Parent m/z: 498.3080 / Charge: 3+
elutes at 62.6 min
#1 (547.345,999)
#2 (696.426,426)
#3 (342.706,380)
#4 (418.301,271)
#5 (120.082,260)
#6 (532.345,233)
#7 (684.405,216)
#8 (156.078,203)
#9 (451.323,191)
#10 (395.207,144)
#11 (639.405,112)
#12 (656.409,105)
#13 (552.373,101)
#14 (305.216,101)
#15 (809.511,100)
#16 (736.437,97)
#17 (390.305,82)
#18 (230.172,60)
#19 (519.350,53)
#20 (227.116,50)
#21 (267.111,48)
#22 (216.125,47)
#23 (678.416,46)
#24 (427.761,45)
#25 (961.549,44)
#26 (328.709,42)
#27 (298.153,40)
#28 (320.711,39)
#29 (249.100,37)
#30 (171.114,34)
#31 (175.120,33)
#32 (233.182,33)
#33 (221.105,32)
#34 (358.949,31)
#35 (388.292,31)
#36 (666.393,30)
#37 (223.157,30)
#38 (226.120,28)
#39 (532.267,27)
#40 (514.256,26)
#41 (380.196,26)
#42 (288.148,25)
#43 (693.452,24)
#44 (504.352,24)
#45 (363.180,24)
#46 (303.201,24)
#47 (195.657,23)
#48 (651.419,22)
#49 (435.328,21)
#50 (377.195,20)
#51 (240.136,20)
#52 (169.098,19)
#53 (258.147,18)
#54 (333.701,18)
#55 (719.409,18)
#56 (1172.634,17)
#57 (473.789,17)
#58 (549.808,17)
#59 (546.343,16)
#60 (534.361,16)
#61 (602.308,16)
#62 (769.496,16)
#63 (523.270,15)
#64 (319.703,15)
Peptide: (+304.21)-IEHLGSTK(+304.21)
Estimated probability: 99%
Competing matches: nothing close
Modifications: a TMTpro tag on the N-terminus and a TMTpro tag on K8
Precursor mass error: +7.7 ppm
Intensity explained: 68%
Source protein: Tensin-2 (Tns2, Q8CGB6)
Precursor neutral mass: 1491.902 Da
Peaks accounted for: 171.114: internal-LG | 240.136: internal-LGS-H2O | 249.100: internal-EH-H2O | 258.147: internal-LGS | 267.111: internal-EH | 305.216: intact tag | 333.701: b3-H2O 2+ | 342.706: b3 2+ | 380.196: internal-EHL | 390.305: a1 | 395.207: internal-HLGS | 418.301: b1 | 427.761: b5 2+ | 451.323: y1 | 473.789: y6 2+ | 519.350: a2 | 534.361: y2-H2O | 547.345: b2 | 552.373: y2 | 639.405: y3 | 656.409: a3 | 666.393: b3-H2O | 678.416: y4-H2O | 684.405: b3 | 696.426: y4 | 809.511: y5

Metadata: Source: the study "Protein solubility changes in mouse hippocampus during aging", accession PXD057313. The biological material was derived from Mus musculus. Conditions of this sample: run type: fraction series; material: hippocampus; fraction: 6. Cleavage enzyme: trypsin. Instrument and fragmentation method: Orbitrap Exploris 480, HCD.